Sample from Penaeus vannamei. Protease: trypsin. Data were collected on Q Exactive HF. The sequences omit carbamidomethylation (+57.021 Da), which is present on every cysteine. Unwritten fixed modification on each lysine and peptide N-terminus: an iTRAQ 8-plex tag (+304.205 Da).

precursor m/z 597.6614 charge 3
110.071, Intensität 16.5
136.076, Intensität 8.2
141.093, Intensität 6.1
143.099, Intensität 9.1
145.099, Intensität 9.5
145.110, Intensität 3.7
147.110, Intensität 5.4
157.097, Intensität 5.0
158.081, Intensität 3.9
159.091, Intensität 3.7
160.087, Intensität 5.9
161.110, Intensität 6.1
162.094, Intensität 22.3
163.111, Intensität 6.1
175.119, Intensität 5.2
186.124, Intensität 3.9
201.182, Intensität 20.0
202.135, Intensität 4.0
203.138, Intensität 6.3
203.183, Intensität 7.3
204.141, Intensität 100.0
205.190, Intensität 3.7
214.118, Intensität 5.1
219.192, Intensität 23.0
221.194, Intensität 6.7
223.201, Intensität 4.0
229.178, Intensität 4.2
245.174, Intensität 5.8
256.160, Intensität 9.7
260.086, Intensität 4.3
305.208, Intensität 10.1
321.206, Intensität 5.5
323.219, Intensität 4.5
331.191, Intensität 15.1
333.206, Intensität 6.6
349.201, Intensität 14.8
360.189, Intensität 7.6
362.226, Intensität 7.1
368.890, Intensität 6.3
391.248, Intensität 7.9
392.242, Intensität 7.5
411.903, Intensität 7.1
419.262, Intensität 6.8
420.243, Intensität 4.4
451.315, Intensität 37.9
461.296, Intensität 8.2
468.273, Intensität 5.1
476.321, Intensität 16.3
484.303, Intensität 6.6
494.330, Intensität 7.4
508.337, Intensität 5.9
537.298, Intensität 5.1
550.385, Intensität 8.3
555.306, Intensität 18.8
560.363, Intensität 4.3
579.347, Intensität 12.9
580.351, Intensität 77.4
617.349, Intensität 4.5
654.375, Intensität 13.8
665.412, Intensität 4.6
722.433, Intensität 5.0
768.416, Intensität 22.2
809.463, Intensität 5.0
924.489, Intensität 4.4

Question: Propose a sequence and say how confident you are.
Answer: SYVNVDSGDVK (firm)

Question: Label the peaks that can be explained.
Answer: 451.315 is y1, 768.416 is b4, 555.306 is b2, 654.375 is b3, 550.385 is y2, 136.076 is immonium Y, 392.242 is b1, 333.206 is y3 2+, 537.298 is b2-H2O, 722.433 is y4, 809.463 is y5, 665.412 is y3, 924.489 is y6, 260.086 is int. DSG